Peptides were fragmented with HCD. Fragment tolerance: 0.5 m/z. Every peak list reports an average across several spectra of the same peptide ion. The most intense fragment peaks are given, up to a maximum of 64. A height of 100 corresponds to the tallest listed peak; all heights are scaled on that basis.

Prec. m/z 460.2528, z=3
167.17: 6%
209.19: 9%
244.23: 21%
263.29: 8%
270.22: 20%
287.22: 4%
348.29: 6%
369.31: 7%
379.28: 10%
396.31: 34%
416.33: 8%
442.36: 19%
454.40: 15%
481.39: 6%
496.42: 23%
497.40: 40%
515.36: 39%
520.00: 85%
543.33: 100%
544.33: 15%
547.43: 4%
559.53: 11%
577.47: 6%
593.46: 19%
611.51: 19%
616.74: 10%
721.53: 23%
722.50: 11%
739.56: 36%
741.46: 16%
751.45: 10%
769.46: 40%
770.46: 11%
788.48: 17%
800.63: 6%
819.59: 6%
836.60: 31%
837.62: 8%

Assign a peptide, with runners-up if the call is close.
ERQEPEIRPPK
Reliability: 0.99

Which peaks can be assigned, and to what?
y2	244.23
y4	497.40
y6	739.56
y7	836.60
y9²⁺	547.43
b4	543.33
b6	769.46
b8²⁺	520.00
b9³⁺	379.28
y5-NH3	593.46
y6-H2O	721.53
y7-NH3	819.59
b3-H2O	396.31
b6-H2O	751.45
b9-H2O²⁺	559.53
a4	515.36
precursor-H2O³⁺	454.40
b4 M+1	544.33
y6-H2O M+1	722.50
b6 M+1	770.46
y7 M+1	837.62

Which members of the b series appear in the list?
b4, b6, b8 and b9.

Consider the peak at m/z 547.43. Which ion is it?
The ion y9²⁺ gives the peak at m/z 547.43; it corresponds to the last 9 residues (QEPEIRPPK), charge 2+.

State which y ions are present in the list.
y2, y4, y6, y7 and y9.